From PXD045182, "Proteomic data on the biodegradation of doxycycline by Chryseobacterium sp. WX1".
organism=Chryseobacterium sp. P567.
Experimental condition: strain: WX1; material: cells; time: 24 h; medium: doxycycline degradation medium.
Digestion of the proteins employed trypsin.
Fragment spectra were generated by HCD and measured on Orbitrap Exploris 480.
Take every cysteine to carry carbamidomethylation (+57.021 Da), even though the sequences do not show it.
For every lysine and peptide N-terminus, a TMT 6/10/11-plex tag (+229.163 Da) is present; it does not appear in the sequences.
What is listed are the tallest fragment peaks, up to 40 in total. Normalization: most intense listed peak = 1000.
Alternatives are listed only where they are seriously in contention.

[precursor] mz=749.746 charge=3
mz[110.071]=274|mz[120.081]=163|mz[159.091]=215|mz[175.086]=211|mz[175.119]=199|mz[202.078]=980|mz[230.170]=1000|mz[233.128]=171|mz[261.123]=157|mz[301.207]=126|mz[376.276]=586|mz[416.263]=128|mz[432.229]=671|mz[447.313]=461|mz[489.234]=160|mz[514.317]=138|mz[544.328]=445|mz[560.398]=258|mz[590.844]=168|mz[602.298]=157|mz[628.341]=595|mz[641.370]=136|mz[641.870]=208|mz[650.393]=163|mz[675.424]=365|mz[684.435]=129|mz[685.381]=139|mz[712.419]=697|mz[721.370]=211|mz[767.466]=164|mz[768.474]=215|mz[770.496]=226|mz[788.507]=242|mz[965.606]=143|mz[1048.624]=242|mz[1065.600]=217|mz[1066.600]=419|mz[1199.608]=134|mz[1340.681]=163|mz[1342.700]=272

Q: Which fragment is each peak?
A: 376.28: y1; 447.31: y2; 560.40: y3; 675.42: y4; 788.51: y5; 1048.62: y7; 544.33: b3; 712.42: b5; 1199.61: b10; 770.50: y5-H2O; 489.23: int PYLD; 230.17: whole tag

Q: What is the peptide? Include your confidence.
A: VSQPAPSESSPYLDIAK - 0.99

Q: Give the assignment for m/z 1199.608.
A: mz=1199.608; ion=b10; description=the first 10 residues (VSQPAPSESS), charge 1+

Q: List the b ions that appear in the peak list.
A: b3, b5 and b10.

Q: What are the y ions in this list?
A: y1, y2, y3, y4, y5 and y7.

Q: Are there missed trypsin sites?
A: Zero missed sites.